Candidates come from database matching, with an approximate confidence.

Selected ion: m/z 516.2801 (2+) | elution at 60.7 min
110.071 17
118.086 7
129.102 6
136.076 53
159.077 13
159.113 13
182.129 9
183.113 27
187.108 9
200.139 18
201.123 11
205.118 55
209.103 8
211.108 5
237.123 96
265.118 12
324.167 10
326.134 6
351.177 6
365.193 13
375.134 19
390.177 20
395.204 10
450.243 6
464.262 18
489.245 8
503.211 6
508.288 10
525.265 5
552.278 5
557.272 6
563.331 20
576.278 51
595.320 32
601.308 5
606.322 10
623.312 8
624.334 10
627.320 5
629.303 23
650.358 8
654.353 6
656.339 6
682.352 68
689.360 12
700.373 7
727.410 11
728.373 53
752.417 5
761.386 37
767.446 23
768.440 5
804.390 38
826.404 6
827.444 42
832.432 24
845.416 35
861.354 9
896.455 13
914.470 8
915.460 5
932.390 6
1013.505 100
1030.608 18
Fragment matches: 118.09 is y_1; 205.12 is y_2; 654.35 is y_6; 767.45 is y_7; 265.12 is b_2; 629.30 is b_5; 728.37 is b_6; 827.44 is b_7; 914.47 is b_8; 187.11 is y_2-H2O; 896.46 is b_8-H2O; 237.12 is a_2; 601.31 is a_5; 700.37 is a_6; 351.18 is int(NHV); 365.19 is int(INH); 450.24 is int(NHVV); 464.26 is int(INHV); 110.07 is immonium H; 136.08 is immonium Y
Best candidate: TYINHVVSV (0.99)
Formula: C47H74N12O14; Monoisotopic mass: 1030.5447 Da; Explained intensity: 39%; Cleavages seen: 6 of 8; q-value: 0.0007; Taxon: Homo sapiens; Precursor neutral mass: 1030.546 Da; Residues the ladder does not order: T1-Y2, N4-H5

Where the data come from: The specimen is from Homo sapiens. Sample conditions: material: primary tumor tissue (colon); clinical group: colorectal adenocarcinoma; extract: HLA class I peptides (W6/32 immunoprecipitation). Measurement was carried out with no protease digestion. What were the spectra measured on? Orbitrap Ascend.